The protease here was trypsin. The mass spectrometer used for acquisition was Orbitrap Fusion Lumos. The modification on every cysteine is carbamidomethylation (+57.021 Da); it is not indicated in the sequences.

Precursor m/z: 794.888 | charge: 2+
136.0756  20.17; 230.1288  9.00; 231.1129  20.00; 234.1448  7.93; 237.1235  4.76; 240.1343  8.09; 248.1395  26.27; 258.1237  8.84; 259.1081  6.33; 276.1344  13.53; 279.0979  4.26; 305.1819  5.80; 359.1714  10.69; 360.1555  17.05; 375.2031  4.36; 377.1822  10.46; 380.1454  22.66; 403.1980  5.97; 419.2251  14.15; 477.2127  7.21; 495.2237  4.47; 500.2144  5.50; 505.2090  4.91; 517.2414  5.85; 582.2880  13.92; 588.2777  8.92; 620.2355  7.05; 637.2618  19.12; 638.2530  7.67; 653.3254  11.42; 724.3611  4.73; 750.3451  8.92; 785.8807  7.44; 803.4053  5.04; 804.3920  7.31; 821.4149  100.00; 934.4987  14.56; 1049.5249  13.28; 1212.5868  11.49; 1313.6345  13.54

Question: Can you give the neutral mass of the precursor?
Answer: M = (m/z − 1.00728) × 2 = 1587.761 Da.

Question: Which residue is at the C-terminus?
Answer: Lysine, i.e. K.

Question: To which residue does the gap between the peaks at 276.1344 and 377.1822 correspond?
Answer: The distance between the peaks is 101.0478, which fits the residue mass of threonine (T), 101.0477.

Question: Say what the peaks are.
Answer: y2 +SK = 234.1448, y3 +A = 305.1819, y4 +N = 419.2251, y5 +Y = 582.2880, y6 +A = 653.3254, y7 +A = 724.3611, y8 +P = 821.4149, y9 +I = 934.4987, y10 +D = 1049.5249, y11 +Y = 1212.5868, y12 +T = 1313.6345, b2 +QF = 276.1344, b3 +T = 377.1822, y8-H2O = 803.4053, y8-NH3 = 804.3920, b2-H2O = 258.1237, b2-NH3 = 259.1081, b3-H2O = 359.1714, b3-NH3 = 360.1555, b5-H2O = 637.2618, b6-H2O = 750.3451, a2 = 248.1395, parent-H2O(2+) = 785.8807, internal PAA = 240.1343, internal YD = 279.0979, internal TYD = 380.1454, internal PAAY = 403.1980, internal PAAYN = 517.2414, internal PAAYNA = 588.2777, imm. Y = 136.0756

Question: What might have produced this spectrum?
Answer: QFTYDIPAAYNASK
Probability correct: 99%

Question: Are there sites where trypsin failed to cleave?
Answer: The peptide contains none.